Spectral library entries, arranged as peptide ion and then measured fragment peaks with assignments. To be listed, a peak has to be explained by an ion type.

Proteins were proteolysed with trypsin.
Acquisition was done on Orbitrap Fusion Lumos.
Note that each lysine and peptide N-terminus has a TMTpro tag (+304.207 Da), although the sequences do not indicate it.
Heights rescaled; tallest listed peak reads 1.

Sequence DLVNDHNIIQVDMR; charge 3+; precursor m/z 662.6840
110.0708, 0.32 [Imm-H]
175.1184, 0.09 [y1+]
252.1080, 0.06 [internal HN]
289.1322, 0.06 [y2-NH3+]
306.1582, 1.00 [y2+]
420.2406, 0.17 [b1+]
421.1847, 0.07 [y3+]
499.7634, 0.32 [b6++]
520.2524, 0.06 [y4+]
533.3240, 0.24 [b2+]
547.7781, 0.08 [b7-H2O++]
548.2743, 0.08 [b7-NH3++]
556.7843, 0.81 [b7++]
613.3264, 0.23 [b8++]
631.2819, 0.05 [y5-NH3+]
632.3919, 0.25 [b3+]
648.3108, 0.21 [y5+]
657.0065, 0.06 [precursor-NH3+++]
669.8692, 0.09 [b9++]
733.8983, 0.06 [b10++]
746.4338, 0.11 [b4+]
761.3939, 0.47 [y6+]
840.9459, 0.04 [b12++]
861.4603, 0.60 [b5+]
874.4774, 0.31 [y7+]
971.4933, 0.05 [y8-NH3+]
988.5204, 0.42 [y8+]
1125.5770, 0.09 [y9+]
1354.6429, 0.07 [y11+]
Chance of being right: 99%